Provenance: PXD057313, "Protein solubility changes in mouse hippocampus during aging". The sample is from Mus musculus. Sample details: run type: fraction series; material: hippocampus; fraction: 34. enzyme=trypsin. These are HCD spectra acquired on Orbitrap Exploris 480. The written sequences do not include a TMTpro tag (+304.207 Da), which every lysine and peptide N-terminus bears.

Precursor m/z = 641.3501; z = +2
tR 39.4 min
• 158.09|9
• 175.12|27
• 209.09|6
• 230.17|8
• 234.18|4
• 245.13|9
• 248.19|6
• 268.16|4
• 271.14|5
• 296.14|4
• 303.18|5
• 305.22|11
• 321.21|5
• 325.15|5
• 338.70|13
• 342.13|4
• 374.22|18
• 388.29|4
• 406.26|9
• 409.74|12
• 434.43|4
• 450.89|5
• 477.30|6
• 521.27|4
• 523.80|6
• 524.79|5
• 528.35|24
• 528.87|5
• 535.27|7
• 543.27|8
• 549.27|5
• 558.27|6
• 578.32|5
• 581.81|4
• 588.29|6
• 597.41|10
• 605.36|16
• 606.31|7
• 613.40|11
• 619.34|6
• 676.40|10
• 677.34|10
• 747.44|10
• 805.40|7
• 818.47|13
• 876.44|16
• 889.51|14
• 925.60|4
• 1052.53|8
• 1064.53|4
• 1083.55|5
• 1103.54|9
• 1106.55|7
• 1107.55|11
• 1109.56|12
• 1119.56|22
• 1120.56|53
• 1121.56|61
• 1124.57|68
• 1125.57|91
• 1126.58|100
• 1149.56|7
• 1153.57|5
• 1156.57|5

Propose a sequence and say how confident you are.
1) TAQAAAAMSR | 0.99

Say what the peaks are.
175.12 = y1; 605.36 = b3; 876.44 = y9; 889.51 = b7; 818.47 = b6; 305.22 = intact tag; 677.34 = y7; 747.44 = b5; 676.40 = b4; 158.09 = y1-17; 406.26 = b1; 245.13 = y2-17; 606.31 = y6; 805.40 = y8; 535.27 = y5; 477.30 = b2; 271.14 = internal-AQA

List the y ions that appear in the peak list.
y1, y5, y6, y7, y8 and y9.